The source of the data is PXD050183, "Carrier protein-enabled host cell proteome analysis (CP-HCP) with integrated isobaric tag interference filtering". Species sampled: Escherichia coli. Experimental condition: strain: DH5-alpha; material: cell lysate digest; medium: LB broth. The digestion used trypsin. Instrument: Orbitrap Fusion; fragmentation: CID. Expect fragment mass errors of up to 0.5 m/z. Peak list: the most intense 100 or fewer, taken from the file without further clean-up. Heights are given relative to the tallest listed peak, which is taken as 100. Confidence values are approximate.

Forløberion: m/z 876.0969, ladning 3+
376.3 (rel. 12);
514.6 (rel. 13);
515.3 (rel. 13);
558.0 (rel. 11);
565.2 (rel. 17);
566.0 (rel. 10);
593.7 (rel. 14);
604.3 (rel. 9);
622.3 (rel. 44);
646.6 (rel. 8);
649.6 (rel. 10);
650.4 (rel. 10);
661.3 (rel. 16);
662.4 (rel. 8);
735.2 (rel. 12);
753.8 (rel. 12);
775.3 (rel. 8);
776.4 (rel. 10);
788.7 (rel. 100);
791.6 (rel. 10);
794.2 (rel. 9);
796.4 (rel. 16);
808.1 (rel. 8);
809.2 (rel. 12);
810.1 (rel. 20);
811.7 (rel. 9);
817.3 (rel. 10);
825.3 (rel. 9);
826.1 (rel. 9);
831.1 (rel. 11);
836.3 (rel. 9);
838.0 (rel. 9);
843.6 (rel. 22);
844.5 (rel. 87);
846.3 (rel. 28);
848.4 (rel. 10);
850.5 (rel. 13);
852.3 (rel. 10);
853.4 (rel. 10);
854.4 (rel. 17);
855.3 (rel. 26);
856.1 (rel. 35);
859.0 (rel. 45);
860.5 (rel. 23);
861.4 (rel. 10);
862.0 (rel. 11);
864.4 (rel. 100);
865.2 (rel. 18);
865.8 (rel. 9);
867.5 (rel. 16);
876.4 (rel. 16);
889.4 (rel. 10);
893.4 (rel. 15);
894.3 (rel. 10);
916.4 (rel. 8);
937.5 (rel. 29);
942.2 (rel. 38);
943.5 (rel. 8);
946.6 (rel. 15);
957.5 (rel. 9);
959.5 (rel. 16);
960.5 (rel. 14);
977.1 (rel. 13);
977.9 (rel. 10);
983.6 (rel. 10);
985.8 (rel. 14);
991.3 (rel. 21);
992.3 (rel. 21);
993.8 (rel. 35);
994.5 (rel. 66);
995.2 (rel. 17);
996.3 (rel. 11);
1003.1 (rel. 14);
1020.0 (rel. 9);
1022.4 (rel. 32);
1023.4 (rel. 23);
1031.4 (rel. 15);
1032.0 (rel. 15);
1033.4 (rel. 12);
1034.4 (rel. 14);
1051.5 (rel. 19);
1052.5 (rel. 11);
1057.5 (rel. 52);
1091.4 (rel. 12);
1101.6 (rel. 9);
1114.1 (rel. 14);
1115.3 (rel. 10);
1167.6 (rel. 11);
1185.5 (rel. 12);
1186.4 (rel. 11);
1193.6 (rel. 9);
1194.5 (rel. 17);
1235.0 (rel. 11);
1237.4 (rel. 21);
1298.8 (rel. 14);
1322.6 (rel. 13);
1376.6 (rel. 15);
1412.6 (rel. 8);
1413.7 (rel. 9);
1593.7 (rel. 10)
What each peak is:
  565.2 y5
  622.3 y6 +G
  735.2 y7 +L
  836.3 y8 +T
  893.4 y9 +G
  994.5 y10 +T
  1051.5 y11 +G
  1022.4 b7
  1185.5 b8 +Y
  1298.8 b9 +L
  1412.6 b10 +N
  788.7 b11 2+ +Y
  867.5 b13 2+ +GT
  946.6 b15 2+ +GT
  1003.1 b16 2+ +L
  1031.4 b17 2+ +G
  604.3 y6-H2O
  894.3 y9 isotope
  1023.4 b7 isotope
  1052.5 y11 isotope
Putative IDs:
  [TMT6plex]-EYGNESIYLNYGTGTLGGTMTR [0.99]
Formula: C111[13C]4H177N28[15N]O39S; Precursor mass error: +4.0 ppm; Matched intensity: 26%; Bond coverage: 11 of 21; Protein: Dimethyl sulfoxide reductase DmsA (dmsA, P18775); Protein positions: 157-178; Organism: Escherichia coli; Neutral mass: 2625.269 Da; Residues whose order the peaks leave open: E1-I7, G18-R22